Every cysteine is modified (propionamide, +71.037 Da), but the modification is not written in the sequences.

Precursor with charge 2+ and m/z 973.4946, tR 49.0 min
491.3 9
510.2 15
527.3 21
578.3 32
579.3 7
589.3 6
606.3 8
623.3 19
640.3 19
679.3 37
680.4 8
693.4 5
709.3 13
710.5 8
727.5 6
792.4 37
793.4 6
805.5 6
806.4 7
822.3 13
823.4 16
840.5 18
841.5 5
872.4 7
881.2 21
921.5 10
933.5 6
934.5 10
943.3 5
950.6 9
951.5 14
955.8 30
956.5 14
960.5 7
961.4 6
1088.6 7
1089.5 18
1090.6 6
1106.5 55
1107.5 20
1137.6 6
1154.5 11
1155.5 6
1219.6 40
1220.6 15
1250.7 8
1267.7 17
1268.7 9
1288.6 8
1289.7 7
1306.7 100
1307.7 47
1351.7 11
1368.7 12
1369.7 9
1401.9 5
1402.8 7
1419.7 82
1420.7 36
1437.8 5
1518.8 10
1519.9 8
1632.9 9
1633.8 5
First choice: ANQNVLSLQGELTSTENK [confident]
Elemental formula: C80H136N24O32 | Calculated mass: 1944.9752 Da | Mass error: -0.3 ppm | Bond coverage: 12 of 17 | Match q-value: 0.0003 | Precursor neutral mass: 1944.975 Da | Stretches of unproven order: A1-N2, Q9-G10, T15-K18
Assignments: 491.3 y4 | 510.2 b5-NH3 | 527.3 b5 | 578.3 y5 | 579.3 y5 isotope | 623.3 b6-NH3 | 640.3 b6 | 679.3 y6 | 680.4 y6 isotope | 709.3 b7-H2O | 727.5 b7 | 792.4 y7 | 793.4 y7 isotope | 822.3 b8-H2O | 823.4 b8-NH3 | 840.5 b8 | 841.5 b8 isotope | 881.2 y16 2+ | 921.5 y8 | 950.6 b9-H2O | 951.5 b9-NH3 | 960.5 y9-H2O | 1088.6 y10-H2O | 1089.5 y10-NH3 | 1090.6 y10-NH3 isotope | 1106.5 y10 | 1107.5 y10 isotope | 1137.6 b11-NH3 | 1154.5 b11 | 1155.5 b11 isotope | 1219.6 y11 | 1220.6 y11 isotope | 1250.7 b12-NH3 | 1267.7 b12 | 1268.7 b12 isotope | 1288.6 y12-H2O | 1306.7 y12 | 1307.7 y12 isotope | 1351.7 b13-NH3 | 1368.7 b13 | 1369.7 b13 isotope | 1402.8 y13-NH3 | 1419.7 y13 | 1420.7 y13 isotope | 1437.8 b14-H2O | 1518.8 y14 | 1519.9 y14 isotope | 1632.9 y15 | 1633.8 y15 isotope

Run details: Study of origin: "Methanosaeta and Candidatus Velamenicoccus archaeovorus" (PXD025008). The sample: run type: fraction series; organism: Methanosaeta and Candidatus Velamenicoccus archaeovorus (enrichment culture); material: cells; medium: methanogenic medium with limonene as carbon source; extract: 10 000 S pellet (10kS cells); fraction: gel slice 10. The protease used was trypsin. Measured on LTQ Orbitrap Velos (CID). Fragments were measured at unit resolution, so match them within 0.5 m/z.